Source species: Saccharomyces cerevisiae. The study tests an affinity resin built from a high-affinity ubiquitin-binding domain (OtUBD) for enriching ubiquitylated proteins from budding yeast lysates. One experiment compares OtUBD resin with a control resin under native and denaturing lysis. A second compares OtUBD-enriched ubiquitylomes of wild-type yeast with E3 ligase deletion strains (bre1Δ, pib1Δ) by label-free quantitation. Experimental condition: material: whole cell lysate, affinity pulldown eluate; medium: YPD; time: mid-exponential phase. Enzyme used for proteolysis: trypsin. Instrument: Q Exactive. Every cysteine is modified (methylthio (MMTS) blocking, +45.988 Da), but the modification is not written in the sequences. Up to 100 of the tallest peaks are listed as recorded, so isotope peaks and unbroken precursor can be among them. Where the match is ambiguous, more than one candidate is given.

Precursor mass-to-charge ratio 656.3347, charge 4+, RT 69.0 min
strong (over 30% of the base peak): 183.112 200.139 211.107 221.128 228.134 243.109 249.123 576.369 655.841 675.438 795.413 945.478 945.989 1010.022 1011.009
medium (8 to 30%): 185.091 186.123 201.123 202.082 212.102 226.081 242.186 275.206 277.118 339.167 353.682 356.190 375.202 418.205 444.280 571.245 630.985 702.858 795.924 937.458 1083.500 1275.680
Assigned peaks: 275.206 (y2 +KK) | 576.369 (y5 +STL) | 675.438 (y6 +V) | 1275.680 (y11) | 702.858 (y12 2+ +E) | 795.413 (y14 2+ +GK) | 945.478 (y17 2+ +SNV) | 1010.022 (y18 2+ +E) | 228.134 (b2 +LN) | 356.190 (b3 +Q) | 211.107 (b2-NH3) | 339.167 (b3-NH3) | 200.139 (a2) | 186.123 (int. GK) | 202.082 (int. SN) | 221.128 (int. TF-CO) | 242.186 (int. LK) | 243.109 (int. NQ) | 249.123 (int. TF) | 277.118 (int. FE)
Top candidate: LNQTFESNVGKEGYENHVSTLKK, 90%
Modified residues: none; Elemental formula: C114H180N32O39; Matched intensity: 62%; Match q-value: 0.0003; Order not shown by the fragments: L1-N2, T4-F5, S7-V9, G10-K11, G13-H17, S19-L21